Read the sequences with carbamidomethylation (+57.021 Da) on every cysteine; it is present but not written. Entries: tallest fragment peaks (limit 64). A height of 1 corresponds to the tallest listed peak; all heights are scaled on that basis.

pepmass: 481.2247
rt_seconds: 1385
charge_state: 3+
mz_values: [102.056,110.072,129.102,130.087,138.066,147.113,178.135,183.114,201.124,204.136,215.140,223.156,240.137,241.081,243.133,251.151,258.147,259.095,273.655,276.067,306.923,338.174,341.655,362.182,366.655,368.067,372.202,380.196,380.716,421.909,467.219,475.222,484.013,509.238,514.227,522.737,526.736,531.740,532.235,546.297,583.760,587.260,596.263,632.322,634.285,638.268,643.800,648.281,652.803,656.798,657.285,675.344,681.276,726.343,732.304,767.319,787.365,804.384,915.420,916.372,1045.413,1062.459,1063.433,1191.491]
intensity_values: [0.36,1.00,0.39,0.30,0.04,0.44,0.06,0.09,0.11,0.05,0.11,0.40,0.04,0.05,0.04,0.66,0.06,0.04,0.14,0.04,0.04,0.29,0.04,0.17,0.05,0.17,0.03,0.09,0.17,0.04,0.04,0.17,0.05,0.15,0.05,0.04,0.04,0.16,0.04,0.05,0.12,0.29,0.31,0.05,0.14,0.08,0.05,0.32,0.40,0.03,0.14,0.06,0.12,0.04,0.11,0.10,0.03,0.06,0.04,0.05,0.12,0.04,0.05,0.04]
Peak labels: 147.113 -> y1 +K; 546.297 -> y4 +RNE; 273.655 -> y4++; 675.344 -> y5 +E; 338.174 -> y5++; 804.384 -> y6 +E; 467.219 -> y7++ +E; 1062.459 -> y8 +E; 531.740 -> y8++; 596.263 -> y9++ +E; 652.803 -> y10++ +L; 251.151 -> b2 +HL; 380.196 -> b3 +E; 509.238 -> b4 +E; 767.319 -> b6 +EE; 526.736 -> b8++ +ER; 583.760 -> b9++ +N; 648.281 -> b10++ +E; 129.102 -> y1-H2O; 130.087 -> y1-NH3; 258.147 -> y2-H2O; 787.365 -> y6-NH3; 915.420 -> y7-H2O; 522.737 -> y8-H2O++; 587.260 -> y9-H2O++; 643.800 -> y10-H2O++; 362.182 -> b3-H2O; 223.156 -> a2; 475.222 -> precursor-H2O+++; 215.140 -> internal-LE-CO; 241.081 -> internal-EE-H2O; 243.133 -> internal-LE; 259.095 -> internal-EE; 102.056 -> Imm-E; 110.072 -> Imm-H
Top hit: HLEEEEERNEK [99%]
Chemical formula: C58H92N18O25 | Calculated monoisotopic mass: 1440.6481 Da | Intensity explained: 77% | Cleavages seen: 10 of 10 | Protein's organism: Homo sapiens | Residues the ladder does not order: none

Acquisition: The biological material was derived from Homo sapiens. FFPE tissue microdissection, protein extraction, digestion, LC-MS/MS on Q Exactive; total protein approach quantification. Conditions of this sample: material: colorectal tissue, microdissected cells (FFPE); clinical group: adenoma. Digestion was done with trypsin. Fragmentation type: HCD.